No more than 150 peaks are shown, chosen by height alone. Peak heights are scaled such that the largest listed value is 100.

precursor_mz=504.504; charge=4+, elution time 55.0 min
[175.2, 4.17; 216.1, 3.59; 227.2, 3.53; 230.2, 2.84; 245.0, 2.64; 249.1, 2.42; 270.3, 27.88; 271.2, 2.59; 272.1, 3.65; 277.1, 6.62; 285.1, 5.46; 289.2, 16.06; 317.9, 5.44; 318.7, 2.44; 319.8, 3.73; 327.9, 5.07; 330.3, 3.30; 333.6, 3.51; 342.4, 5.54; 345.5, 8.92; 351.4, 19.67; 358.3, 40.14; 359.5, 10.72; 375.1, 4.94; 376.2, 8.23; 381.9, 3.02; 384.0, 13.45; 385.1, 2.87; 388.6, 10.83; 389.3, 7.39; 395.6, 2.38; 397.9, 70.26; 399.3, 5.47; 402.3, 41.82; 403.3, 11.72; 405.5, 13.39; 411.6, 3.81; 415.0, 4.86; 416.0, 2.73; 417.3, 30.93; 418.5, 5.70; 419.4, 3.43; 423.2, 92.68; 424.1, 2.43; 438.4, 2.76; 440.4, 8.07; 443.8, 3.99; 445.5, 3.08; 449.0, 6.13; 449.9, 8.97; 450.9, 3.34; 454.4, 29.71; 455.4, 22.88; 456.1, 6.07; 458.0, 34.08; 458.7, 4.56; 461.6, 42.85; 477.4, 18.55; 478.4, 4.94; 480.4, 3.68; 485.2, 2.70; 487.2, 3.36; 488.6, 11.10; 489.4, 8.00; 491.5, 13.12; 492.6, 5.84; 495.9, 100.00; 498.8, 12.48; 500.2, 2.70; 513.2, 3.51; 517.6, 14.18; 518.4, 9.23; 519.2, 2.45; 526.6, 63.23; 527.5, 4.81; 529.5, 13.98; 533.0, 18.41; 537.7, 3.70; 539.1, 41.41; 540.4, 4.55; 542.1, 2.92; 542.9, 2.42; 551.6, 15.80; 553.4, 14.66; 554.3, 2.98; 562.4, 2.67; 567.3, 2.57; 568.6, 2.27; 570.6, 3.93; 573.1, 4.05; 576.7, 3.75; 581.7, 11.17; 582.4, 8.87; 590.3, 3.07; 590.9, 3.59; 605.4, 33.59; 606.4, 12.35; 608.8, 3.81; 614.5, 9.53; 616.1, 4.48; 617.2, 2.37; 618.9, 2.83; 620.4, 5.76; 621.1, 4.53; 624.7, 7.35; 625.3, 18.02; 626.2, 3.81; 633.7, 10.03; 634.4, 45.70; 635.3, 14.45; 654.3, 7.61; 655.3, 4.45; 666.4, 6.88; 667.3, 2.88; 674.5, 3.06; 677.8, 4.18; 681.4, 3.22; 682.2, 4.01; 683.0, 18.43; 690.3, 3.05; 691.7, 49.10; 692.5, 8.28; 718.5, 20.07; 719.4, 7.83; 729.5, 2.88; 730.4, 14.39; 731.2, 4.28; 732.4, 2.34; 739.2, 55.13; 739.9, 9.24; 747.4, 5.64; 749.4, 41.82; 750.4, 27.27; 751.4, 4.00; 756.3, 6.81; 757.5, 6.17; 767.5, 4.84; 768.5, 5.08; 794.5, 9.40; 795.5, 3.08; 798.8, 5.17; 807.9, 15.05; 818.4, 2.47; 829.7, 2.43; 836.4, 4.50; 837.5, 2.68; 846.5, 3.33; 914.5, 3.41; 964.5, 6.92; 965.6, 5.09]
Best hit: [TMT6plex]-QFEDSQHFIDHLNR (99%)
Modified residues: a TMT 6/10/11-plex tag on the N-terminus; Theoretical neutral mass: 2013.9860 Da; Share of listed intensity explained: 38%; From protein: Zinc finger protein 654 (ZNF654, Q8IZM8); Protein's organism: Homo sapiens; Measured neutral mass: 2013.987 Da; Residues the ladder does not order: F2-E3
Peaks accounted for:
y1	175.2
y4^2	270.3
y2	289.2
a1	330.3
b1	358.3
y3	402.3
y3 isotope	403.3
y10^3	423.2
y7^2	458.0
y11^3	461.6
a2	477.4
y8^2	526.6
b7^2	551.6
b3	634.4
b3 isotope	635.3
y5	654.3
y11^2	691.7
b10^2	739.2
b4	749.4
y6	767.5
b5	836.4
b5 isotope	837.5
y7	914.5
b6	964.5
b6 isotope	965.6

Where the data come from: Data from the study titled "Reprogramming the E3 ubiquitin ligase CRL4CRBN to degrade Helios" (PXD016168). The sample was prepared from Homo sapiens. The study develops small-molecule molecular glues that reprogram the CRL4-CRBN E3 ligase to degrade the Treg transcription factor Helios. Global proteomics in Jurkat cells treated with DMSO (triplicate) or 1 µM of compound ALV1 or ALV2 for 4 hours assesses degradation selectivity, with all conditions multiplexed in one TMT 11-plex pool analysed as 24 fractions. Digestion protease: trypsin. Which instrument and fragmentation? Orbitrap Fusion Lumos and CID. Low-resolution MS/MS; allow 0.5 m/z on fragment masses.